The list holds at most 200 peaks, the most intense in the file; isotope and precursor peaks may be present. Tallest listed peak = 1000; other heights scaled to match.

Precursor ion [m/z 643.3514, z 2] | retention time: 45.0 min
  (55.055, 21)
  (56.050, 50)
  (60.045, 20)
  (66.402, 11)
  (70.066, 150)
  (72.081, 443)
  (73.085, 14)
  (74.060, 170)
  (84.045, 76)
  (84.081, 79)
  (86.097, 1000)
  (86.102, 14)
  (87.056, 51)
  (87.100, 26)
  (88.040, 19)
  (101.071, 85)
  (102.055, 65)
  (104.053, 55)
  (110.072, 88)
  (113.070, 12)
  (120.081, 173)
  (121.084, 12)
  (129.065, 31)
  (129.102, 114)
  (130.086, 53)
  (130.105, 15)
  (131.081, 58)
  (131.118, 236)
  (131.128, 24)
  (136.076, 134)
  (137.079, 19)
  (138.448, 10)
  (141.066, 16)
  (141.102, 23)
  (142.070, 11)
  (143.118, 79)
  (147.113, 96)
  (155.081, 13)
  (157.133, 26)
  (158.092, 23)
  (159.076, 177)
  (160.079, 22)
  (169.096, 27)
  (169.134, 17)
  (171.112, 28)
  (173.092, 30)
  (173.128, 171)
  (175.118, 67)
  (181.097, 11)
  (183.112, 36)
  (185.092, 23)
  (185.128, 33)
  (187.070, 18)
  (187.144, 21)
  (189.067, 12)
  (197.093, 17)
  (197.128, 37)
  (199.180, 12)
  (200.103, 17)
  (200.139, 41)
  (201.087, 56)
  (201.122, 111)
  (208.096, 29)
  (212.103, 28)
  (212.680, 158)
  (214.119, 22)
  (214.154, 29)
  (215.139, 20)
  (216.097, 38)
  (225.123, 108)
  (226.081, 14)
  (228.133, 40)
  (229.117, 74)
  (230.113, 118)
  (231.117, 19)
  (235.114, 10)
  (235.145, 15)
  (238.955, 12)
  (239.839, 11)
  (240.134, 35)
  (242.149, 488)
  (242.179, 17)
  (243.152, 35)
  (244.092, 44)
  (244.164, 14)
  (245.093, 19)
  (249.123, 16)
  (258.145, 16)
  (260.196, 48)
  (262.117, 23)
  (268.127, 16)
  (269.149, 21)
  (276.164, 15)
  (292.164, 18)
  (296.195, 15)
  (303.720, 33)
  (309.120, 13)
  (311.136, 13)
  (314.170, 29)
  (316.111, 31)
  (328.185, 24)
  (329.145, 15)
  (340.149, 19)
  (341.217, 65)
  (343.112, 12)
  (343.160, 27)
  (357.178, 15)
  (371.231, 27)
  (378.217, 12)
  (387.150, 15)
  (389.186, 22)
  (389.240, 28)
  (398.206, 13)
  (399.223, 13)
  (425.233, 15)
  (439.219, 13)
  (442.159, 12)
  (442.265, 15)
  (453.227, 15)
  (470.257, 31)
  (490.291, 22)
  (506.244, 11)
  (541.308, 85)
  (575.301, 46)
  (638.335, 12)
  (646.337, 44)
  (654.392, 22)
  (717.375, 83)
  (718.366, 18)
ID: LQVEVAAGEELK (prob. 99%)
Mods: none; Calculated monoisotopic mass: 1284.6925 Da; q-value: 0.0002; Precursor neutral mass: 1284.688 Da; Order not fixed by the main ion series: L1-Q2, G8-E9
Peak identities: 72.081 immonium V, 73.085 immonium V 13C, 84.045 immonium E-18, 84.081 immonium K-17, 86.097 immonium L/I, 87.100 immonium L/I 13C, 101.071 immonium Q, 102.055 immonium E, 129.102 y1-18, 130.086 y1-17, 130.105 y1-18 13C, 147.113 y1, 200.103 internal-AAG, 214.154 a2, 225.123 b2-17, 242.149 b2, 243.152 b2 13C, 260.196 y2, 316.111 internal-GEE, 328.185 internal-VEV, 329.145 internal-AAGE, 341.217 b3, 357.178 internal-QVE, 371.231 y3-18, 387.150 internal-AGEE, 389.240 y3, 399.223 internal-VEVA, 442.265 a4, 453.227 b4-17, 470.257 b4, 575.301 y5, 646.337 y6, 717.375 y7

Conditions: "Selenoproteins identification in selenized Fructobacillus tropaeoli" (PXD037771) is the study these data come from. The sample was prepared from Fructobacillus tropaeoli. The sample: strain: CRL 2034; material: cell-free extract; medium: MRSf; time: 24 h growth; extract: size-exclusion chromatography selenium peak fraction, trypsin digest. The proteins underwent trypsin digestion. The instrument in this experiment was Q Exactive HF; ions were fragmented by HCD.